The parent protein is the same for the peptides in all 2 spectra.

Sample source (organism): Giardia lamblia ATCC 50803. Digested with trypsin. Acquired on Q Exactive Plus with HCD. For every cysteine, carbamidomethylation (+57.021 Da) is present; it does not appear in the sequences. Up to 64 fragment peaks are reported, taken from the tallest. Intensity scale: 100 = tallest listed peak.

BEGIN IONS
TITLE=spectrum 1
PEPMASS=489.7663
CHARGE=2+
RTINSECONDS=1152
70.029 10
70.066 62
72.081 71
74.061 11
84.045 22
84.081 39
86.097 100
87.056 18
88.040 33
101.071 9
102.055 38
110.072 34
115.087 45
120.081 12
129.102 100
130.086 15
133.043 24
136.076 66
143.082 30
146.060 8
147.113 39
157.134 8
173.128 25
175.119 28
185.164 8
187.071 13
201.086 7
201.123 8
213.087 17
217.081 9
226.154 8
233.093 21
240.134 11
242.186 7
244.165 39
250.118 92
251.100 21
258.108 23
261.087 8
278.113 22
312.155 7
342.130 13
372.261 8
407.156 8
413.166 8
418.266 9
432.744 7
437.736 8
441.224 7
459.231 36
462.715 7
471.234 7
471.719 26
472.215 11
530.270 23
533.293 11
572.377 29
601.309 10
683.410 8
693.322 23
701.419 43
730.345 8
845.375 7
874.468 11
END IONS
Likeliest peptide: NYESLKPK
Conf.: confident, 99%
Peak assignments: 70.066 is immonium P; 84.045 is immonium E-H2O; 84.081 is immonium K-NH3; 86.097 is immonium L/I; 87.056 is a1; 102.055 is immonium E; 129.102 is y1-H2O; 130.086 is y1-NH3; 136.076 is immonium Y; 147.113 is y1; 226.154 is y2-H2O; 244.165 is y2; 250.118 is a2; 261.087 is b2-NH3; 278.113 is b2; 372.261 is y3; 407.156 is b3; 432.744 is y7++; 572.377 is y5; 683.410 is y6-H2O; 701.419 is y6

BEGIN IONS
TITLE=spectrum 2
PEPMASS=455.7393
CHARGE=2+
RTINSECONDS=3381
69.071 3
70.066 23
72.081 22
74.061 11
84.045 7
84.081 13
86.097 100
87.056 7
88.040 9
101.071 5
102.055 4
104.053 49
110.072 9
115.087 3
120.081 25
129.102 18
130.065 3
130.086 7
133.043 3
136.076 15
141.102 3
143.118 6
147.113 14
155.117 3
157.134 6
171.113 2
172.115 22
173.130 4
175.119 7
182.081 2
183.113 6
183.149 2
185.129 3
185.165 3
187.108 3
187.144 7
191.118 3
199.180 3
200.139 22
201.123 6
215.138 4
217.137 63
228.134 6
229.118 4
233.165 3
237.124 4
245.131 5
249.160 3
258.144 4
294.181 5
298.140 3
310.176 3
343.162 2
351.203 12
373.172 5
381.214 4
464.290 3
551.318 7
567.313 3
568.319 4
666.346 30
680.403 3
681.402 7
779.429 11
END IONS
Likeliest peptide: MIDSIGFK
Conf.: confident, 99%
Peak assignments: 84.081 is immonium K-NH3; 86.097 is immonium L/I; 88.040 is immonium D; 104.053 is immonium M; 120.081 is immonium F; 129.102 is y1-H2O; 130.086 is y1-NH3; 143.118 is internal IG-CO; 147.113 is y1; 171.113 is internal IG; 173.130 is internal SI-CO; 183.113 is internal SI-H2O; 201.123 is internal SI; 217.137 is a2; 229.118 is internal ID; 245.131 is b2; 258.144 is internal SIG; 294.181 is y2; 351.203 is y3; 373.172 is internal DSIG; 381.214 is y7-H2O++; 464.290 is y4; 551.318 is y5; 666.346 is y6; 779.429 is y7

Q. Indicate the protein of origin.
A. Ribosomal protein S17 (GL50803_006135, A8BRG5, Giardia intestinalis).

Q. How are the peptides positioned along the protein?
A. NYESLKPK (20-27), MIDSIGFK (108-115).

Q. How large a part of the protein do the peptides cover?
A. 16 of 137 residues, which is 12%.